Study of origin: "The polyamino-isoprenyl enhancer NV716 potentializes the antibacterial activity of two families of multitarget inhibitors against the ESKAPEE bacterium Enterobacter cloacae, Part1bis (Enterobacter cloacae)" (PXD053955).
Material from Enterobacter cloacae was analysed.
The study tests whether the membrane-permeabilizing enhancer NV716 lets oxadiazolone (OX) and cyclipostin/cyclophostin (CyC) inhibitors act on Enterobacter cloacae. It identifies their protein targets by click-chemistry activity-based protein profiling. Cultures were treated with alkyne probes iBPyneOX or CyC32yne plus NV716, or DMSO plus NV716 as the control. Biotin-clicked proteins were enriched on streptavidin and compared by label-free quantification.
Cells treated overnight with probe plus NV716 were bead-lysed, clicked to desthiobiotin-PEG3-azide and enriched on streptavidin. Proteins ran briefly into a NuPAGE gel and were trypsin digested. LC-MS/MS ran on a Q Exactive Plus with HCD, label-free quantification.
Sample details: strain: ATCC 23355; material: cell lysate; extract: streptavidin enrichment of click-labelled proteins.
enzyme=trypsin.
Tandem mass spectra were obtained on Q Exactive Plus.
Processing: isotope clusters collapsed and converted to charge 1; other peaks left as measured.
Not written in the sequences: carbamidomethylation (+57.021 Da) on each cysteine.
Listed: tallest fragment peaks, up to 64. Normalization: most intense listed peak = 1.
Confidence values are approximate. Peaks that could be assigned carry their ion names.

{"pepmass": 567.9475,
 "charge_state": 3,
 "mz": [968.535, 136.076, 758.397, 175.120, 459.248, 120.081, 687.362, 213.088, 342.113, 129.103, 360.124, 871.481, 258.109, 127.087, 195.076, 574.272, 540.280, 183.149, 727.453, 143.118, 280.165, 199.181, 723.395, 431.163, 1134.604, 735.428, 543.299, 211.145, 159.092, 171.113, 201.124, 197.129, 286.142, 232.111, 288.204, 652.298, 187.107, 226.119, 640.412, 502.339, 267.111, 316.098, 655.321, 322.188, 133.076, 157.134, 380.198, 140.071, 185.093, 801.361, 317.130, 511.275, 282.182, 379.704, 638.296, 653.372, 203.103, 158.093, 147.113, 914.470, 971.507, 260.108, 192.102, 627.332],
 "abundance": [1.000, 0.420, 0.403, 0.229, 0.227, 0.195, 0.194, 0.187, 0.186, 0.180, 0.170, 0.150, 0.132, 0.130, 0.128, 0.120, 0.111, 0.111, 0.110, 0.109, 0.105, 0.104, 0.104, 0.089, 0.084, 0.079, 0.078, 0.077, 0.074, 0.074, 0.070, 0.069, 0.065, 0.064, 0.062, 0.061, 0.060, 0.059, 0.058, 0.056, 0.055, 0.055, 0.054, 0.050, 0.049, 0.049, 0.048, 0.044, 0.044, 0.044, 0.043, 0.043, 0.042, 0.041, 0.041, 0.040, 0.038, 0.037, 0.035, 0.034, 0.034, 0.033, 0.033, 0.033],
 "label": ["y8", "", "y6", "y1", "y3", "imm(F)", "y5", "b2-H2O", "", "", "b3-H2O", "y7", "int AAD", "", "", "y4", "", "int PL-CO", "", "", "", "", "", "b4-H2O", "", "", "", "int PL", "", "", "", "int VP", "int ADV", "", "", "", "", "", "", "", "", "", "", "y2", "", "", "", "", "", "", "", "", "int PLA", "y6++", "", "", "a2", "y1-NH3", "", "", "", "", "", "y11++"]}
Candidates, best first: {"ETM(ox)AADVPLAIDHFR": 0.99}
Molecular formula: C74H116N20O24S
Theoretical neutral mass: 1700.8192 Da
Error: +0.9 ppm
Matched intensity: 52%
Order not shown by the fragments: E1-A4, A5-V7